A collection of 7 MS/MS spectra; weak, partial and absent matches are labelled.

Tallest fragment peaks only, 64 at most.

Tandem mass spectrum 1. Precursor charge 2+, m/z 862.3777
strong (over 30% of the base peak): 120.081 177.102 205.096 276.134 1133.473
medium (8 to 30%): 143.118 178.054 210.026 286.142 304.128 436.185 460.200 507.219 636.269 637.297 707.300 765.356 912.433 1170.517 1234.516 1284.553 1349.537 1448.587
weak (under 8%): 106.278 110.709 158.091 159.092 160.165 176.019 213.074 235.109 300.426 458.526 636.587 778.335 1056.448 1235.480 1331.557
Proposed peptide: none found

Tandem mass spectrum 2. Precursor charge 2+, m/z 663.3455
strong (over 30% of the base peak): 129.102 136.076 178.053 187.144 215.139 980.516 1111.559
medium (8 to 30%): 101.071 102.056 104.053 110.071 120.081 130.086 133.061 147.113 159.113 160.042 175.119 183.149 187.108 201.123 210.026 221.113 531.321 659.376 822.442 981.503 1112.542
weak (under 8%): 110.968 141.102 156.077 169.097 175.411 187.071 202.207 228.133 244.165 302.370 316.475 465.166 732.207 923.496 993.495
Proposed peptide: TLMGTYQK[+27.9949]SLR (85%) / TLMGTYQKS[+27.9949]LR (5%)
Same sequence; the site is what is uncertain.
Formula: C57H96N16O18S
Error: -3.4 ppm
Order not shown by the fragments: T1-L2, K8-L10
Matched peaks (first sequence): y1 +R = 175.12, y4 +K[+27.9949]SL = 531.32, y5 +Q = 659.38, y6 +Y = 822.44, y7 +T = 923.50, y8 +G = 980.52, y9 +M = 1111.56, b2 +TL = 215.14, a2 = 187.14, SL internal = 201.12, immonium Q = 101.07, immonium M = 104.05, immonium Y = 136.08

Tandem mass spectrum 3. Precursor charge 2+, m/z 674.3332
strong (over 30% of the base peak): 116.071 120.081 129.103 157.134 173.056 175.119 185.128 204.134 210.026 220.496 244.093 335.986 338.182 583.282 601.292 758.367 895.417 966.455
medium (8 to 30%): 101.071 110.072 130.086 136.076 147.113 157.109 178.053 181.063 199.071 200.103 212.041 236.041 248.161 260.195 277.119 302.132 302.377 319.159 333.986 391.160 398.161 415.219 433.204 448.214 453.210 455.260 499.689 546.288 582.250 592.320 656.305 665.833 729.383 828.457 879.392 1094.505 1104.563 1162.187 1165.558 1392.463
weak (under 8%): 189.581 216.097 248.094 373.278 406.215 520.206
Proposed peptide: DGAFEVKPANN[+0.9840]GK (99%)
Formula: C58H90N16O21
Error: +3.9 ppm
Order not shown by the fragments: D1-G2, P8-A9
Matched peaks: y1 +K = 147.11, y2 +G = 204.13, y3 +N[+0.9840] = 319.16, y4 +N = 433.20, y6 +PA = 601.29, y7 +K = 729.38, y8 +V = 828.46, y10 +FE = 1104.56, b2 +DG = 173.06, b3 +A = 244.09, b4 +F = 391.16, b5 +E = 520.21, y1-H2O = 129.10, y1-NH3 = 130.09, y3-NH3 = 302.13, y8-NH3++ = 406.22, a3 = 216.10, immonium F = 120.08

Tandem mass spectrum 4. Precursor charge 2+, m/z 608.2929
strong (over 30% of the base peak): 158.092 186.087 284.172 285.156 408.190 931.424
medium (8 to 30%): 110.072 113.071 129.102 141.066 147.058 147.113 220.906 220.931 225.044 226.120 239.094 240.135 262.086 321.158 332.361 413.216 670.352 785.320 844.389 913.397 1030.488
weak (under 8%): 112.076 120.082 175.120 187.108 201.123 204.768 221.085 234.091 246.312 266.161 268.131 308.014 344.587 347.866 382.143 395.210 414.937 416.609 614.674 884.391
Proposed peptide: NAVSC[+71.0371]GSIEHK (75%) / none of these (25%)
Matched peaks: y1 +K = 147.11, y2 +H = 284.17, y3 +E = 413.22, y6 +GSI = 670.35, y8 +SC[+71.0371] = 931.42, y9 +V = 1030.49, b2 +NA = 186.09, b3 +V = 285.16, y1-H2O = 129.10, y2-H2O = 266.16, b3-NH3 = 268.13, a2 = 158.09, VS internal = 187.11, SI internal = 201.12, SC[+71.0371]-CO internal = 234.09, SC[+71.0371] internal = 262.09, immonium H = 110.07

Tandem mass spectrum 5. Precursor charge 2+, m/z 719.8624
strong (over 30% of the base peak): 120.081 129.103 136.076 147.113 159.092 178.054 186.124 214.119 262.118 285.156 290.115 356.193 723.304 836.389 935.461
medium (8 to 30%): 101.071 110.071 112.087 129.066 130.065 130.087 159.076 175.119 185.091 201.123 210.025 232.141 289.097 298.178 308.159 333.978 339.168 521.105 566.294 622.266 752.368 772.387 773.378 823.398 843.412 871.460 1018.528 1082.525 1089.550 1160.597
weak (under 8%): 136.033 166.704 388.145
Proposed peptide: NVAAFVLTQM[+15.9949]DGR at M+1 (99%)
Formula: C61H100N18O20S
Order not shown by the fragments: N1-V2, Q9-D11
Matched peaks: y1 +R = 175.12, y2 +G = 232.14, y5 +QM[+15.9949]D = 622.27, y6 +T = 723.30, y7 +L = 836.39, y8 +V = 935.46, y9 +F = 1082.53, b2 +NV = 214.12, b3 +A = 285.16, b4 +A = 356.19, y8-CH4SO = 871.46, y9-CH4SO = 1018.53, b4-NH3 = 339.17, a2 = 186.12, immonium Q = 101.07, immonium R-NH3 = 112.09, immonium F = 120.08

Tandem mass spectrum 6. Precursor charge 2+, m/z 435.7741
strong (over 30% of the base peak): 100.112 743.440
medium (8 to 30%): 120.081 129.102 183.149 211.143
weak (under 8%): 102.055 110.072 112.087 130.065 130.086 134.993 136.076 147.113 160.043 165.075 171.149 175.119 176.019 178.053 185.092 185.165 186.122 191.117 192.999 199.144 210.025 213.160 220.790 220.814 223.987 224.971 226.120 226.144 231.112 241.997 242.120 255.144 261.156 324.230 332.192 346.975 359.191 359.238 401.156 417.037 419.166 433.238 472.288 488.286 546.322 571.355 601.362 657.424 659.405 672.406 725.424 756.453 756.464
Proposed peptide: IPLLTANK at M+1 (90%)
Formula: C40H72N10O11
Order not shown by the fragments: none
Matched peaks: y1 +K = 147.11, y2 +N = 261.16, y3 +A = 332.19, y4 +T = 433.24, y5 +L = 546.32, y6 +L = 659.41, y7 +P = 756.46, b2 +IP = 211.14, b3 +L = 324.23, y1-H2O = 129.10, y1-NH3 = 130.09, a2 = 183.15

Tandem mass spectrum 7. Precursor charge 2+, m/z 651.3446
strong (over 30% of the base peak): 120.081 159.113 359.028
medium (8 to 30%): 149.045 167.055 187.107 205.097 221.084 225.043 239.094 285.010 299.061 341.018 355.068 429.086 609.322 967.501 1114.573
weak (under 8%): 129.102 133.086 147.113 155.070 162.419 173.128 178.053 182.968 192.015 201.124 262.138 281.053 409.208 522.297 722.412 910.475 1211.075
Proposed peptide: SVFGSTISLFDK at M+1 (99%)
Formula: C60H93N13O19
Order not shown by the fragments: S1-V2, S5-T6
Matched peaks: y1 +K = 147.11, y2 +D = 262.14, y3 +F = 409.21, y4 +L = 522.30, y5 +S = 609.32, y6 +I = 722.41, y8 +ST = 910.48, y9 +G = 967.50, y10 +F = 1114.57, b2 +SV = 187.11, y1-H2O = 129.10, a2 = 159.11, immonium F = 120.08

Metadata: Digestion of the proteins employed trypsin. Spectra were acquired on Orbitrap Fusion. Note that fragments of known charge are reported as if singly charged.